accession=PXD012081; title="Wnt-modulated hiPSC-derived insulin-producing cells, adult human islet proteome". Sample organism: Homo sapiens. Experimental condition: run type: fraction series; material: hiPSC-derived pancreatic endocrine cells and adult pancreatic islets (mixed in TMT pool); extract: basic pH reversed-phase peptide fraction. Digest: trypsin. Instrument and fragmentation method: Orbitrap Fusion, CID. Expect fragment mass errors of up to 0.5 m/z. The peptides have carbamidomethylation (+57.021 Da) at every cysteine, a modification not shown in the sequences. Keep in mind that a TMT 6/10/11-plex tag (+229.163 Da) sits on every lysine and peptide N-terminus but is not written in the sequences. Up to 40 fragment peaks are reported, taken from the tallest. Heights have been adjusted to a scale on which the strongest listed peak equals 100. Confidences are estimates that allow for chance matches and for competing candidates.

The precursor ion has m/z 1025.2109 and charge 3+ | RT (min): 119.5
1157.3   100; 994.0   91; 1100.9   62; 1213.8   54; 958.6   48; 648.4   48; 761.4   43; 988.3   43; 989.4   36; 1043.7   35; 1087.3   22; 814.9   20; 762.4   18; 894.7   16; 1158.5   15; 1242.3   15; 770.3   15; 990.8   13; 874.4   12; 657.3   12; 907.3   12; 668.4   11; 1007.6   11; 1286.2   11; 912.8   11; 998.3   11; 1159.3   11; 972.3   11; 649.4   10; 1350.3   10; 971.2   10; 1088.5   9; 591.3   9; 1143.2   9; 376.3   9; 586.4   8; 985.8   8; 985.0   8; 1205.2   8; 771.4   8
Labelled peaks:
y1 +K: 376.3
y3 +SQ: 591.3
y4 +G: 648.4
y5 +I: 761.4
y6 +I: 874.4
y7 +N: 988.3
y8 +V: 1087.3
b4: 586.4
b5 +A: 657.3
b6 +L: 770.3
b7 +H: 907.3
b11(2+): 668.4
b13(2+) +YE: 814.9
b14(2+) +C: 894.7
b15(2+) +Q: 958.6
b16(2+) +A: 994.0
b17(2+) +V: 1043.7
b18(2+) +N: 1100.9
b19(2+) +I: 1157.3
b20(2+) +I: 1213.8
b21(2+) +G: 1242.3
b16-H2O(2+): 985.0
y4 isotope: 649.4
y5 isotope: 762.4
b6 isotope: 771.4
y8 isotope: 1088.5
Suggested sequence: ISGVALHDQGQYECQAVNIIGSQK
Chance of being right: 0.99
Theoretical neutral mass: 3072.6068 Da
Precursor neutral mass: 3072.611 Da